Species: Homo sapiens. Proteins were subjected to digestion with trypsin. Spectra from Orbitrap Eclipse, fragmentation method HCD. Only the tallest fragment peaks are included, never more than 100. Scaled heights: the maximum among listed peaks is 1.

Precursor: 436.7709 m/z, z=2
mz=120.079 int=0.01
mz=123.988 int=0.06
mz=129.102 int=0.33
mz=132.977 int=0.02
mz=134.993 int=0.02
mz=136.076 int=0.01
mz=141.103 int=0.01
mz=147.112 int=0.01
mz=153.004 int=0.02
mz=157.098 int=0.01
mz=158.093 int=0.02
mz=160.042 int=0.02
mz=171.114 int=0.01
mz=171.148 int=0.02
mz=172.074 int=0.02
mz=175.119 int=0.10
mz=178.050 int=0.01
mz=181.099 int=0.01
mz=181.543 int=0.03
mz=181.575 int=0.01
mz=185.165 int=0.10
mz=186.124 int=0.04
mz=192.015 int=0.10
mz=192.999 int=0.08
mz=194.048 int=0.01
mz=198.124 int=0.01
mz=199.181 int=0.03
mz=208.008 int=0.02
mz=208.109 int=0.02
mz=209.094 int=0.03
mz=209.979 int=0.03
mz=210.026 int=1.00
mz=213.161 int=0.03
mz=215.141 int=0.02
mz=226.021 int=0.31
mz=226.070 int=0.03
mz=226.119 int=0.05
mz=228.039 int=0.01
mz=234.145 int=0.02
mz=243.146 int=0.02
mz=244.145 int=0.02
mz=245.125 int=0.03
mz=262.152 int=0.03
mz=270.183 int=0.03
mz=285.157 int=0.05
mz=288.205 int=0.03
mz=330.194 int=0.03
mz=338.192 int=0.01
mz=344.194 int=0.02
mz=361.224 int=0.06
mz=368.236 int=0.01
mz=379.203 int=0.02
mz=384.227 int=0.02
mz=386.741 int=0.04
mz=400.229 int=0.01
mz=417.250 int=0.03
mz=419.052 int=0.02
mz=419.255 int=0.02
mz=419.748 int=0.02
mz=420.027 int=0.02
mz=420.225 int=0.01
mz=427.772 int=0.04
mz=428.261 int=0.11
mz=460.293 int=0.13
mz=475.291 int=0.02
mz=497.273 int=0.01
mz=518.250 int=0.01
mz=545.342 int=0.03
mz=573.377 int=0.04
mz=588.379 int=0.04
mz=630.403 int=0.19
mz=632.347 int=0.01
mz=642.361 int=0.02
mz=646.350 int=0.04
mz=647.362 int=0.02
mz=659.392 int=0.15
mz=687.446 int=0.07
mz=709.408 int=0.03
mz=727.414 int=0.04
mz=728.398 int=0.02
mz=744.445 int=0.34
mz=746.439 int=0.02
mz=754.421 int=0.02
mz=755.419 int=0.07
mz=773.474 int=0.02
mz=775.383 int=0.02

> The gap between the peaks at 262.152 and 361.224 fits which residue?
Spacing 99.072 -> valine (V), residue mass 99.068.

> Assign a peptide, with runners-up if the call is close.
1) KNGIVVSR (very strong, 99%)

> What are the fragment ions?
y1-NH3: 158.093
y1: 175.119
b4-H2O++: 198.124
b2-NH3: 226.119
b2: 243.146
y2-H2O: 244.145
y2-NH3: 245.125
y2: 262.152
internal-GIV: 270.183
internal-NGI: 285.157
y3-NH3: 344.194
y3: 361.224
internal-NGIV: 384.227
prec-H2O++: 427.772
prec-NH3++: 428.261
y4: 460.293
y5: 573.377
y6: 630.403
y7-NH3: 727.414
y7: 744.445